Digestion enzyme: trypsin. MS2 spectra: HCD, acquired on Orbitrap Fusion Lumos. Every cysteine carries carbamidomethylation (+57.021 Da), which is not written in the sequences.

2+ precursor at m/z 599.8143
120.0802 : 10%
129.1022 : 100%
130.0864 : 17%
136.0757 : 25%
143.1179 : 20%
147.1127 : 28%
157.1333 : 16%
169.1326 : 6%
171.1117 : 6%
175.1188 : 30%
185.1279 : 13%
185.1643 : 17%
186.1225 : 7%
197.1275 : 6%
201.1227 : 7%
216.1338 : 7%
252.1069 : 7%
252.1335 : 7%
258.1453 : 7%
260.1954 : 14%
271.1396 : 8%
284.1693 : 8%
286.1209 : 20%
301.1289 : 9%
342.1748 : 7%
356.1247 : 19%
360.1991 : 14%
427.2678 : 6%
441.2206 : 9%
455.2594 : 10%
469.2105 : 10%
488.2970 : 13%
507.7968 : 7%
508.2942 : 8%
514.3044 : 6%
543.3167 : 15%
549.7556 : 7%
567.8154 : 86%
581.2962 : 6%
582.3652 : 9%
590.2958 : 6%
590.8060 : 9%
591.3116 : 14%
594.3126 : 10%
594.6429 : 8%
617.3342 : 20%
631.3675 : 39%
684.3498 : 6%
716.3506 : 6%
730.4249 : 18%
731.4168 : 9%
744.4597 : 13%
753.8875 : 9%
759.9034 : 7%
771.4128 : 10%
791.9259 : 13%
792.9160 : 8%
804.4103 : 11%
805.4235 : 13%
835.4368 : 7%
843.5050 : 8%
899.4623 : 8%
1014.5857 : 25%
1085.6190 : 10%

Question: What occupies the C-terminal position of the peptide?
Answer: Arginine, i.e. R.

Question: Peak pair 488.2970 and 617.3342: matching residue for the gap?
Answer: The separation is 129.0372, consistent with glutamate (E) at residue mass 129.0426.

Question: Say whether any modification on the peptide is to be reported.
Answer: Yes. Present: cyclisation to pyroglutamate on the N-terminus and oxidation on M3.

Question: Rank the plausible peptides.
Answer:
  (pyro)-QPM(ox)ILEKGQR (firm, 99%)

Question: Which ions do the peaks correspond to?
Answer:
- y1, 175.1188
- y3, 360.1991
- y4, 488.2970
- y5, 617.3342
- y6, 730.4249
- y7, 843.5050
- b3, 356.1247
- b4, 469.2105
- prec-CH4SO^2, 567.8154
- prec-H2O^2, 590.8060
- prec-NH3^2, 591.3116

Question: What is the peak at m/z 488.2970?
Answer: The m/z 488.2970 peak is y4, meaning the last 4 residues (KGQR), charge 1+.

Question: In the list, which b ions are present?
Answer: b3 and b4.

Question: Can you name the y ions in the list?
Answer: y1, y3, y4, y5, y6 and y7.

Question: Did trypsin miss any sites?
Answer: 1: after K7.